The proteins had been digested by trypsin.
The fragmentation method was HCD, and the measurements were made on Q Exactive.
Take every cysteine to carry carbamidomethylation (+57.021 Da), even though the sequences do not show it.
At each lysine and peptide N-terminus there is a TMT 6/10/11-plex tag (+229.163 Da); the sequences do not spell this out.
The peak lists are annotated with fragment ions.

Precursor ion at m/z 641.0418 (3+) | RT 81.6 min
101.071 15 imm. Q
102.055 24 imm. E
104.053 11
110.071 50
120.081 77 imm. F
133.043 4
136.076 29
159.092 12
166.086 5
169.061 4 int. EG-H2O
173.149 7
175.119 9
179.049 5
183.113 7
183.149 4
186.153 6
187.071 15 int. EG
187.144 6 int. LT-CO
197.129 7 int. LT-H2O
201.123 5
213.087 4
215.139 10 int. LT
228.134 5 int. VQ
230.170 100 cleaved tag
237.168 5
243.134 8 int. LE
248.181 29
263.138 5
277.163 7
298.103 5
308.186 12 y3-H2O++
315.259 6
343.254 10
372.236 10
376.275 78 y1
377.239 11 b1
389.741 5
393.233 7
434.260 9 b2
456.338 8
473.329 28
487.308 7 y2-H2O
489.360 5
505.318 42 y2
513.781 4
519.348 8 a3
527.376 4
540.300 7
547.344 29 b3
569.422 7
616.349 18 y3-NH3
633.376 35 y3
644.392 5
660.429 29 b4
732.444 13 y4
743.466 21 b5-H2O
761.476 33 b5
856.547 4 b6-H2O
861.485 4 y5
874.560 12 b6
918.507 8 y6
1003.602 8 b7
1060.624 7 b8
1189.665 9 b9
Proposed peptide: FGILTLEGEVQEK 99%
Modified residues: only the fixed ones; Theoretical neutral mass: 1920.0974 Da; Matched intensity: 68%; Bonds covered: 12 of 12; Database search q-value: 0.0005; Precursor neutral mass: 1920.104 Da; Stretches of unproven order: none